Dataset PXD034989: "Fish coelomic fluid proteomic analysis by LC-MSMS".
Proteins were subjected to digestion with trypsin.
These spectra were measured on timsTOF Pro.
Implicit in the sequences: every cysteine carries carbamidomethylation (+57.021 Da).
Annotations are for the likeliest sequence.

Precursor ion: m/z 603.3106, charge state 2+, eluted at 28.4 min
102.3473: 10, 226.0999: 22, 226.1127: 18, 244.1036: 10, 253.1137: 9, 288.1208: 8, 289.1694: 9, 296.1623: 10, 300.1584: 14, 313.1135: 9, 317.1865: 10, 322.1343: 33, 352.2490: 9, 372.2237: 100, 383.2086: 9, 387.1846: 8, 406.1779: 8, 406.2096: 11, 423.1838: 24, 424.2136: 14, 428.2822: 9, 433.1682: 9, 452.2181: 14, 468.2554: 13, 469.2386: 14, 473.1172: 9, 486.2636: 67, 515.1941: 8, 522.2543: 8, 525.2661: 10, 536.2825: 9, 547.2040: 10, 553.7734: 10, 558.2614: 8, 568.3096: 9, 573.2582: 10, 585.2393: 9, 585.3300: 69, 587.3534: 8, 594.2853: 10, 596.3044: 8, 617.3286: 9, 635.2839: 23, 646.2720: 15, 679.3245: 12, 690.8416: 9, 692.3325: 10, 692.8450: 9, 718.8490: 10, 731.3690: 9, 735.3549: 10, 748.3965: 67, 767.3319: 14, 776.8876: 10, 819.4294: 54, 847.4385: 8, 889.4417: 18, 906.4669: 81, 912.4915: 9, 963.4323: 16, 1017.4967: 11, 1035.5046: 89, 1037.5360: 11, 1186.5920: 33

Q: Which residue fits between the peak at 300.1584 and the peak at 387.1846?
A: The gap equals 87.0262 and corresponds to serine (S), which has a residue mass of 87.0320.

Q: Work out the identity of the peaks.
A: 372.22 y(3); 1035.50 y(9); 906.47 y(8); 585.33 y(5); 486.26 y(4); 748.40 y(6); 819.43 y(7); 889.44 y(8)-NH3; 300.16 b(3); 469.24 y(4)-NH3; 468.26 y(4)-H2O; 1017.50 y(9)-H2O; 568.31 y(5)-NH3; 731.37 y(6)-NH3; 387.18 b(4)

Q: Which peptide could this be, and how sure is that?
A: GIESAYVNPQK
Chance of being right: 0.99

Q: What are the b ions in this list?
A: b3 and b4.

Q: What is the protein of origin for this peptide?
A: Sushi domain-containing protein (A0A8C1JI75, Cyprinus carpio), residues 416 to 426.